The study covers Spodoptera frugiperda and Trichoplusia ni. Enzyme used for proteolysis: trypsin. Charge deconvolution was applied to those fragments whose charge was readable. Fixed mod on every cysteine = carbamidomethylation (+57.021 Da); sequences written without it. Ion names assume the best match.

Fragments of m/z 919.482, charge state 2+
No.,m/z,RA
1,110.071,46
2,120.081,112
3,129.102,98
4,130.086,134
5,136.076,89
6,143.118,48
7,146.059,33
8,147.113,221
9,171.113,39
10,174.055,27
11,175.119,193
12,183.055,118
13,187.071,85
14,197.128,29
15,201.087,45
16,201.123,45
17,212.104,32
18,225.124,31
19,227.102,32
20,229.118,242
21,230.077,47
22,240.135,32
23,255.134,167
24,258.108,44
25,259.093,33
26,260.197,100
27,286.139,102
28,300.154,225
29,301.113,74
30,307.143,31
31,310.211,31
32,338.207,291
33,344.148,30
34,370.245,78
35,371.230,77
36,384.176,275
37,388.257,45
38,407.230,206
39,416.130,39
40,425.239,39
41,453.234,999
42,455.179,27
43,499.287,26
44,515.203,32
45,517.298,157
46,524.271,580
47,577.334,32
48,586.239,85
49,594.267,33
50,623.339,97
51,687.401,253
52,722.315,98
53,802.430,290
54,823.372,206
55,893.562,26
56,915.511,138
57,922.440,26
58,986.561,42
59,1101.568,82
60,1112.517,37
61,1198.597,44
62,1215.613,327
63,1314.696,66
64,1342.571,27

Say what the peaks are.
147.113: y1 +K
260.197: y2 +I
388.257: y3 +Q
517.298: y4 +E
687.401: y6 +GL
802.430: y7 +D
915.511: y8 +I
986.561: y9 +A
1101.568: y10 +D
1215.613: y11 +N
1314.696: y12 +V
225.124: b2 +[Gln->pyro-Glu]-QL
338.207: b3 +L
453.234: b4 +D
524.271: b5 +A
623.339: b6 +V
129.102: y1-H2O
130.086: y1-NH3
370.245: y3-H2O
371.230: y3-NH3
499.287: y4-H2O
1198.597: y11-NH3
197.128: a2
310.211: a3
425.239: a4
143.118: internal AV-CO
171.113: internal AV
187.071: internal DA
201.123: internal LD-CO
229.118: internal LD
230.077: internal ND
258.108: internal EQ
286.139: internal DAV
300.154: internal LDA
301.113: internal NDA

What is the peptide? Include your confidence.
[Gln->pyro-Glu]-QLLDAVNDAIDGLEQIK
How sure: near certain, 99%

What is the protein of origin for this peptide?
Uncharacterized protein LOC118281271 (LOC118281271, A0A9R0DJY6, Spodoptera frugiperda), residues 197 to 213; the same sequence is also encoded elsewhere (other genes: 1).

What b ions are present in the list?
b2, b3, b4, b5 and b6.